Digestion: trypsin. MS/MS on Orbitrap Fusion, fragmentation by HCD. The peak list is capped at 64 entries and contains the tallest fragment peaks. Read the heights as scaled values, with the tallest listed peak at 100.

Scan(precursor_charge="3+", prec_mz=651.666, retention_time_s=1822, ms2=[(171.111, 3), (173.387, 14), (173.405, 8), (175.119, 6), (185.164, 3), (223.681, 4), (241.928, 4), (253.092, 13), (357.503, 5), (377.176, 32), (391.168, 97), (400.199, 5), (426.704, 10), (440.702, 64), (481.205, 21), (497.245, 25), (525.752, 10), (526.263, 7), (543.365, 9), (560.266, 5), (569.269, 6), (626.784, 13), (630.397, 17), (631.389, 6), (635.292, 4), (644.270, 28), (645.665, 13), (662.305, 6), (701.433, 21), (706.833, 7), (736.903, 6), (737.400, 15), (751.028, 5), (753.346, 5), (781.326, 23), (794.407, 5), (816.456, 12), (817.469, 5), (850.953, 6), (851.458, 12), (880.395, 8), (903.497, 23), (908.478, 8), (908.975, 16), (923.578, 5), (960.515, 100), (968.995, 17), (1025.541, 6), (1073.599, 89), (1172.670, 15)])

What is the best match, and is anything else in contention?
HDLDYHVLGSDASGIVVR
Probability: 0.99
Other possibilities: none

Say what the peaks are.
mz,ion
171.111,internal LG
175.119,y1
253.092,b2
391.168,b6(2+)
400.199,internal YHV
440.702,b7(2+)
481.205,b4
497.245,b8(2+)
525.752,b9(2+)
543.365,y5
560.266,b10-18(2+)
569.269,b10(2+)
626.784,b11(2+)
630.397,y6
644.270,b5
645.665,prec-18(3+)
662.305,b12(2+)
701.433,y7
736.903,y14(2+)
781.326,b6
794.407,y15(2+)
816.456,y8
850.953,y16(2+)
851.458,y16(2+) 13C
880.395,b7
903.497,y9
908.478,y17(2+)
908.975,y17(2+) 13C
960.515,y10
1073.599,y11
1172.670,y12

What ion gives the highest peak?
That peak, m/z 960.515, is y10: the last 10 residues (GSDASGIVVR), charge 1+.

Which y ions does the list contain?
y1, y5, y6, y7, y8, y9, y10, y11, y12, y14, y15, y16 and y17.

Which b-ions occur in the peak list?
b2, b4, b5, b6, b7, b8, b9, b10, b11 and b12.